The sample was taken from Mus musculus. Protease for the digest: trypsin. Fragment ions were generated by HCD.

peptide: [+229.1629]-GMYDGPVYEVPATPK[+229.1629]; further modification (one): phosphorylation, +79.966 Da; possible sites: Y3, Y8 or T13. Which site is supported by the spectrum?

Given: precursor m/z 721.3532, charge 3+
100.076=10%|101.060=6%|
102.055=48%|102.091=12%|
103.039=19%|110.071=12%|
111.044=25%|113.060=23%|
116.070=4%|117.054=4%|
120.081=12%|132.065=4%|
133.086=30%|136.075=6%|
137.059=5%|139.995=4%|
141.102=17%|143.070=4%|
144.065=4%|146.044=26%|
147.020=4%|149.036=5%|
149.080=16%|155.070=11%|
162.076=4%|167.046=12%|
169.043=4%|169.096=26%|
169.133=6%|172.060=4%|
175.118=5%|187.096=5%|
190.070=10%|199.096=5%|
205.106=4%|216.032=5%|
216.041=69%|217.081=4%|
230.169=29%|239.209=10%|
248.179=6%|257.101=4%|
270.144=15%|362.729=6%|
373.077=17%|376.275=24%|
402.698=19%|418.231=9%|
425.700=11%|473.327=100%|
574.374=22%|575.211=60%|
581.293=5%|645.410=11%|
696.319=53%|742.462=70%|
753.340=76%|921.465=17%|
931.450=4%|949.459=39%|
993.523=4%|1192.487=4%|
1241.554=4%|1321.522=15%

Localization to Y8 is in line with b4 at 696.319, b5 at 753.340 and b7 at 949.459; localization to Y3 is not. The site that agrees with y3 at 574.374, y5 at 742.462 and b9 at 1321.522 is Y8 and not T13. site: Y8 | peptide: [+229.1629]-GMYDGPVY[+79.9663]EVPATPK[+229.1629].

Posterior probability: 90%
Fragment ions: 376.275 = y1, 473.327 = y2, 574.374 = y3, 645.410 = y4, 742.462 = y5, 418.231 = b2, 581.293 = b3, 696.319 = b4, 753.340 = b5, 949.459 = b7, 1192.487 = b8, 1321.522 = b9, 362.729 = y5-H2O++, 931.450 = b7-H2O, 921.465 = a7, 141.102 = int(PA-CO), 169.096 = int(PA), 270.144 = int(PAT), 373.077 = int(Y[+79.9663]E), 102.055 = immonium E, 136.075 = immonium Y, 216.041 = immonium Y(ph), 230.169 = intact tag